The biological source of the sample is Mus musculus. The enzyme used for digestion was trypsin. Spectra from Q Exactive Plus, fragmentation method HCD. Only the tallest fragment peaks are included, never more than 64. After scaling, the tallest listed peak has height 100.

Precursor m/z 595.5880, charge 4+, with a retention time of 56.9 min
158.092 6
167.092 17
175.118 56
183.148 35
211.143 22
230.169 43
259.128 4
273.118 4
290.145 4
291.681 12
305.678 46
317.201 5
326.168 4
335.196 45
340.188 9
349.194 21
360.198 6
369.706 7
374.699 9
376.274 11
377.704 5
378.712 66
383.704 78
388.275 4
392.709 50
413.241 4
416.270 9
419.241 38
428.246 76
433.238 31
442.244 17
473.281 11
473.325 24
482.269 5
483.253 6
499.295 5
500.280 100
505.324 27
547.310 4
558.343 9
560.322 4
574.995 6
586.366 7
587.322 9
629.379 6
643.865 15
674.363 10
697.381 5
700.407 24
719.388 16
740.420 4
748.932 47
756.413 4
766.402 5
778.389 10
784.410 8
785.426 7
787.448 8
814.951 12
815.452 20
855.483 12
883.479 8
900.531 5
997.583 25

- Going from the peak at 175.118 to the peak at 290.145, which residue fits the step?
  Between the peaks lies a gap of 115.027, matching aspartate (D), for which the residue mass is 115.027.

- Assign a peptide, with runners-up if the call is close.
  (tmt)-SVH(cam)SSVPLLNSK(tmt)DPIDR
Match probability: 90%

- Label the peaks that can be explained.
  [(158.092, "y1-NH3"), (175.118, "y1"), (183.148, "PL-CO internal"), (211.143, "PL internal"), (230.169, "whole tag"), (273.118, "y2-NH3"), (290.145, "y2"), (305.678, "b3++"), (317.201, "b1"), (326.168, "DPI internal"), (340.188, "b4-H2O++"), (349.194, "b4++"), (383.704, "b5-H2O++"), (388.275, "a2"), (392.709, "b5++"), (416.270, "b2"), (428.246, "LLNS internal"), (433.238, "b6-H2O++"), (442.244, "b6++"), (482.269, "y4-H2O"), (483.253, "y4-NH3"), (500.280, "y4"), (547.310, "b8++"), (560.322, "SK(tmt)D internal"), (587.322, "y8++"), (643.865, "y9++"), (674.363, "NSK(tmt)D internal"), (697.381, "b4"), (700.407, "y10++"), (740.420, "y11-NH3++"), (748.932, "y11++"), (756.413, "a5"), (766.402, "b5-H2O"), (784.410, "b5"), (855.483, "a6"), (883.479, "b6")]

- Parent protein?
  Acetyl-CoA carboxylase 1 (Acaca, Q5SWU9), residues 1904 to 1920.